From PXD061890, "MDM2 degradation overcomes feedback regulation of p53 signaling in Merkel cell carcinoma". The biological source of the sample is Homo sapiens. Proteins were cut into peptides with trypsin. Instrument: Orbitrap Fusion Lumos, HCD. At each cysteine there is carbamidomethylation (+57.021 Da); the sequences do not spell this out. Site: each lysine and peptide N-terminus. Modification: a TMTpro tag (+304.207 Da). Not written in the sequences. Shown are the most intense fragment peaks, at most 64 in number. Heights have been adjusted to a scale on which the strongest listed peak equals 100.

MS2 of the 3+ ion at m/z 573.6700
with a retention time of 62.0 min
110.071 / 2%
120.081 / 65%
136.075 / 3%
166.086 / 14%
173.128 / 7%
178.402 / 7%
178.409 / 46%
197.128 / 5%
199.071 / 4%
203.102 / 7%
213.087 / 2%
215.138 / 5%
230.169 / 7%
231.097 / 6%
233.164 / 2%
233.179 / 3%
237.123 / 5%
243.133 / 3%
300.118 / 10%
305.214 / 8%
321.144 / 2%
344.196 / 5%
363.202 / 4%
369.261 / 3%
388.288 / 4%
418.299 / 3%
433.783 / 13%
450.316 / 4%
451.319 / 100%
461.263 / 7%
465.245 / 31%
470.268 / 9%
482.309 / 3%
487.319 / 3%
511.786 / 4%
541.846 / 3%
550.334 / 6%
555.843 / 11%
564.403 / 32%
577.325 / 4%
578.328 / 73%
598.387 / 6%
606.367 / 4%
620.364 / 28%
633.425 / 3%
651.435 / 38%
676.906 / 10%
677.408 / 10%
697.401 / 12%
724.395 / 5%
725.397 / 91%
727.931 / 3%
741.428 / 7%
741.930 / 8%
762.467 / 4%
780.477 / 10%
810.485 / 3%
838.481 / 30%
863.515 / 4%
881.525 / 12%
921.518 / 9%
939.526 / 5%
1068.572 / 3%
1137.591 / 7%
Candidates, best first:
1. CLFLTESLK 99%
Calculated monoisotopic mass: 1717.9934 Da
Bonds covered: 8 of 8
Observed mass: 1717.988 Da
Order not fixed by the main ion series: none
Matched peaks:
120.081: imm F
197.128: LT-H2O internal
203.102: TE-CO internal
213.087: TE-H2O internal
215.138: LT internal
231.097: TE internal
305.214: intact tag
451.319: y1
465.245: b1
550.334: a2
564.403: y2
578.328: b2
633.425: y3-H2O
651.435: y3
697.401: a3
725.397: b3
762.467: y4-H2O
780.477: y4
810.485: a4
838.481: b4
863.515: y5-H2O
881.525: y5
921.518: b5-H2O
939.526: b5
1068.572: b6
1137.591: b7-H2O